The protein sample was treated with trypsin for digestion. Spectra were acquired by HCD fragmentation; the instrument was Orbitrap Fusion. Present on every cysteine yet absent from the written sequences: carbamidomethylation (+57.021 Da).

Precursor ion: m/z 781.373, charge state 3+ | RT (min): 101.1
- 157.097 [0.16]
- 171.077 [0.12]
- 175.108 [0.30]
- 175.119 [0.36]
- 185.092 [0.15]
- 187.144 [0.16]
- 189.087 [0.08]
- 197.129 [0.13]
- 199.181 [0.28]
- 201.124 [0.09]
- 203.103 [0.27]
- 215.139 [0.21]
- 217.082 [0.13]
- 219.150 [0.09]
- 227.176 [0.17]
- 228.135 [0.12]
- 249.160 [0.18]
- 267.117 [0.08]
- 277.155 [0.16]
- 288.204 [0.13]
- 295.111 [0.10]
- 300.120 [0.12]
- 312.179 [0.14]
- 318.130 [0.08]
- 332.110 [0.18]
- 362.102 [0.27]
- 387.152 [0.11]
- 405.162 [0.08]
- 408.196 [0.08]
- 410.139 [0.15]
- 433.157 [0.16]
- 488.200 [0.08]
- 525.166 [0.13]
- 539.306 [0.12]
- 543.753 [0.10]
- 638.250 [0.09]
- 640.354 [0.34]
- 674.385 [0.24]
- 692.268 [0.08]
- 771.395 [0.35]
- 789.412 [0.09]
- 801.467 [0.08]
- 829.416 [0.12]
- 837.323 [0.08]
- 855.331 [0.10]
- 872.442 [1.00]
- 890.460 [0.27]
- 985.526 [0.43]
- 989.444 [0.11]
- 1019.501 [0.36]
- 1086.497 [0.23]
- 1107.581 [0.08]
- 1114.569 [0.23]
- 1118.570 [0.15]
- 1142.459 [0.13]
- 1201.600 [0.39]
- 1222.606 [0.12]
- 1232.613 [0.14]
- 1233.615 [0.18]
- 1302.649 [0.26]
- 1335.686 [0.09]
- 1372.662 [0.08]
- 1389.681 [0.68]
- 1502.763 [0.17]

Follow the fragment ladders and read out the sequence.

The precursor appears at m/z 781.373 with charge 3+; its neutral mass is 2341.097 Da.

We read the y series from the C-terminus, starting from water plus a proton (19.018):
y1 175.119: +156.101 = R
y2 312.179: +137.060 = H
y4 539.306: +227.127 = maybe A + R, or L/I + N, or Q + V; order not shown
y5 640.354: +101.048 = T
y6 771.395: +131.041 = M
y7 872.442: +101.047 = T
y8 985.526: +113.084 = L/I
y9 1114.569: +129.043 = E
y10 1201.600: +87.031 = S
y11 1302.649: +101.049 = T
y12 1389.681: +87.032 = S
y13 1502.763: +113.082 = L/I
Delta mass, final y ion to intact peptide (MH+): 839.34 = an unassigned stretch

The b series is read from the N-terminus and starts from a proton (1.007):
b2 203.103: +202.096 = maybe A + M, or T + T; order not shown
b3 318.130: +115.027 = D
b4 433.157: +115.027 = D

Joining the ladders at b 433.157 and y 1502.763: 407.19 = an unassigned stretch

Sequence with mass gaps: (202.096 Da)DD(407.19 Da)LSTSELTMT(227.127 Da)HR. Any L could be I.

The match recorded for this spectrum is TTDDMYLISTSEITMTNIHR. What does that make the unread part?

202.096 Da is TT, whose residues add up to 202.095.
407.19 Da is MYL, whose residues add up to 407.188.
227.127 Da is NI, whose residues add up to 227.127.
Calculated mass 2341.093 Da; observed 2341.097 Da.

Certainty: 99%
Peak assignments:
175.119	y1
312.179	y2
539.306	y4
640.354	y5
771.395	y6
872.442	y7
985.526	y8
1114.569	y9
1201.600	y10
1302.649	y11
1389.681	y12
1502.763	y13
203.103	b2
318.130	b3
433.157	b4
1372.662	y12-NH3
185.092	b2-H2O
300.120	b3-H2O
175.108	a2
405.162	a4
171.077	int(ST-H2O)
187.144	int(IT-CO)
189.087	int(ST)
197.129	int(IT-H2O)
199.181	int(LI-CO)
201.124	int(IS)
215.139	int(IT)
217.082	int(TD)
227.176	int(LI)
228.135	int(NI)
249.160	int(YL-CO)
267.117	int(MY-CO)
277.155	int(YL)
295.111	int(MY)
332.110	int(TDD)
362.102	int(DDM)
408.196	int(MYL)
410.139	int(DMY)
525.166	int(DDMY)